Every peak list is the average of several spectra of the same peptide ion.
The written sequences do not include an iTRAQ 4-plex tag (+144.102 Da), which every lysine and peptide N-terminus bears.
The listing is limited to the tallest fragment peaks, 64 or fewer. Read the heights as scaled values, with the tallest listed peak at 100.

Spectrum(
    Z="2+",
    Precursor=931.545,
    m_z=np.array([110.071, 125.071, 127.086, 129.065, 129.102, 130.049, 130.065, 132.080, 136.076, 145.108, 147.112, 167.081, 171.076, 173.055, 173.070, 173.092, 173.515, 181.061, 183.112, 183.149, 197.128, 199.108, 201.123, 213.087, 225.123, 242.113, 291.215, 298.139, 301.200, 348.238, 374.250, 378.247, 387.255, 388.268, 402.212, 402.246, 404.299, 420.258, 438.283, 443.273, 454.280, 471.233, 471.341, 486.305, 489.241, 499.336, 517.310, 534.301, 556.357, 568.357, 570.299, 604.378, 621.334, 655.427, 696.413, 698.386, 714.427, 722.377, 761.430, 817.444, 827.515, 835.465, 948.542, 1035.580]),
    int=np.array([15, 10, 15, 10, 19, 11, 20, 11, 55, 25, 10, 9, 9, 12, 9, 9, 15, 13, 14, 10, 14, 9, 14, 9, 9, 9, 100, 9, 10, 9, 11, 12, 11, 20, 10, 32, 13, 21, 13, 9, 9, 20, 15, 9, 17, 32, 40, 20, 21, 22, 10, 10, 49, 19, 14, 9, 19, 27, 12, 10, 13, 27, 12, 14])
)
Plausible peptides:
* LQISQLSILTSNEK (confidence 99%)
Modifications: only the fixed ones | Elemental formula: C76[13C]6H144N20[15N]2O26 | Share of listed intensity explained: 40% | Backbone bonds with an ion: 10 of 13 | Order not fixed by the main ion series: L1-I3, S4-Q5
Labelled peaks:
- 291.215: y1
- 621.334: y4
- 402.246: y2-H2O
- 499.336: b3
- 835.465: y6
- 722.377: y5
- 145.108: tag ion
- 568.357: b4-H2O
- 420.258: y2
- 534.301: y3
- 714.427: b5
- 471.341: a3
- 1035.580: y8
- 696.413: b5-H2O
- 827.515: b6
- 948.542: y7

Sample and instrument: Origin (species): Plasmodium falciparum. The fragmentation method was HCD.